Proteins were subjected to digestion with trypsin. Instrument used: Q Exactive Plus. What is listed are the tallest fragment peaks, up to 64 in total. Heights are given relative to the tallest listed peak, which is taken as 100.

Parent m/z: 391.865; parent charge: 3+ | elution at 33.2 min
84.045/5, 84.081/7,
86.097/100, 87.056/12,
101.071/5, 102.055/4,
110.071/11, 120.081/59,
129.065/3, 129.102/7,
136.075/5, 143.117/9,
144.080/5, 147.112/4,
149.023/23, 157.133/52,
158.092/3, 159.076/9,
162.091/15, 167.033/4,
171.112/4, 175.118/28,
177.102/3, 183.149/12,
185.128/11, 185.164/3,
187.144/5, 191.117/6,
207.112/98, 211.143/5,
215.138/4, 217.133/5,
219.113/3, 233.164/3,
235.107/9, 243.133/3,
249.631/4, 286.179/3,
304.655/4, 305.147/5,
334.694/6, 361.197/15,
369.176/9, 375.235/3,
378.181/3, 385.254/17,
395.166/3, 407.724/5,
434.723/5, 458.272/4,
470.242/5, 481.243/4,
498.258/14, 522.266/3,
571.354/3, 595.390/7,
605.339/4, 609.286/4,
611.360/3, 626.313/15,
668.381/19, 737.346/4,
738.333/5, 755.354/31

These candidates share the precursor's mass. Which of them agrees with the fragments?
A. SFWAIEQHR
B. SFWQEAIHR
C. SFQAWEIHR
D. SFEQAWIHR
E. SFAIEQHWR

E - SFAIEQHWR.

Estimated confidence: 99%
Labelled peaks: 84.045 -> immonium E-H2O | 86.097 -> immonium L/I | 101.071 -> immonium Q | 102.055 -> immonium E | 110.071 -> immonium H | 120.081 -> immonium F | 157.133 -> int. AI-CO | 158.092 -> y1-NH3 | 175.118 -> y1 | 185.128 -> int. AI | 191.117 -> int. FA-CO | 207.112 -> a2 | 215.138 -> int. IE-CO | 219.113 -> int. FA | 235.107 -> b2 | 243.133 -> int. IE | 249.631 -> y3²⁺ | 305.147 -> y4-NH3²⁺ | 361.197 -> y2 | 369.176 -> y5-H2O²⁺ | 378.181 -> y5²⁺ | 395.166 -> int. EQH | 434.723 -> y6²⁺ | 470.242 -> y7²⁺ | 498.258 -> y3 | 609.286 -> y4-NH3 | 626.313 -> y4 | 737.346 -> y5-H2O | 738.333 -> y5-NH3 | 755.354 -> y5